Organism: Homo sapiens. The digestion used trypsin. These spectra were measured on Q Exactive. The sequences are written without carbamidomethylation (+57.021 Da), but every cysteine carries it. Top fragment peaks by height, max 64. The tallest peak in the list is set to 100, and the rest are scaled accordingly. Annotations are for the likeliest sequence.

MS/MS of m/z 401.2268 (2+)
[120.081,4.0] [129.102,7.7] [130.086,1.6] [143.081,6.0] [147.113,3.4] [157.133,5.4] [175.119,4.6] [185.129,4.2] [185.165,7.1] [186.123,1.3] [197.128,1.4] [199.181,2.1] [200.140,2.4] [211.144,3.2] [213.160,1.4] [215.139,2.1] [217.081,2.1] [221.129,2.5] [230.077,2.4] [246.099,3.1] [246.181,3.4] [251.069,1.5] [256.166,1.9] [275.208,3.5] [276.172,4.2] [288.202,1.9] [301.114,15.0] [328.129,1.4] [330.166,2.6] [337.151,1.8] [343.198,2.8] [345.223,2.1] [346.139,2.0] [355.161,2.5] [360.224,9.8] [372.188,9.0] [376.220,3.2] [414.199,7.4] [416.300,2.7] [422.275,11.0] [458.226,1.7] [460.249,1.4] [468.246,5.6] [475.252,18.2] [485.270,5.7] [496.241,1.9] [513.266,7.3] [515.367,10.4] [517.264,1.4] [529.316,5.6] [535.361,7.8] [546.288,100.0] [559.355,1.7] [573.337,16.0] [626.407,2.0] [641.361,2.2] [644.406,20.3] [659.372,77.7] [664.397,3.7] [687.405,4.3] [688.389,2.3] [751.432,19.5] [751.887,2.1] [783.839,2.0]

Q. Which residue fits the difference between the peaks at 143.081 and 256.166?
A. The difference is 113.085, which corresponds to leucine or isoleucine (L/I), residue mass 113.084.

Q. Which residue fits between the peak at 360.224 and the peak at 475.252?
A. The step is 115.028; aspartate (D) has residue mass 115.027 and matches it.

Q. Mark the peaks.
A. 147.11 -> y1 +K, 246.18 -> y2 +V, 360.22 -> y3 +N, 475.25 -> y4 +D, 546.29 -> y5 +A, 659.37 -> y6 +I, 143.08 -> b1 +[Carbamyl]-V, 256.17 -> b2 +I, 129.10 -> y1-H2O, 130.09 -> y1-NH3, 343.20 -> y3-NH3, 458.23 -> y4-NH3, 641.36 -> y6-H2O, 157.13 -> int(IA-CO), 185.13 -> int(IA), 230.08 -> int(DN), 301.11 -> int(ADN), 414.20 -> int(IADN)

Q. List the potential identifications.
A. [Carbamyl]-VIADNVK
Match probability: 0.85

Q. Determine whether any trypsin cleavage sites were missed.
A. No site was missed.

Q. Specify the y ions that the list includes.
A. y1, y2, y3, y4, y5 and y6.

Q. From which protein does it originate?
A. Triosephosphate isomerase (TPI1, P60174), residues 150 to 156.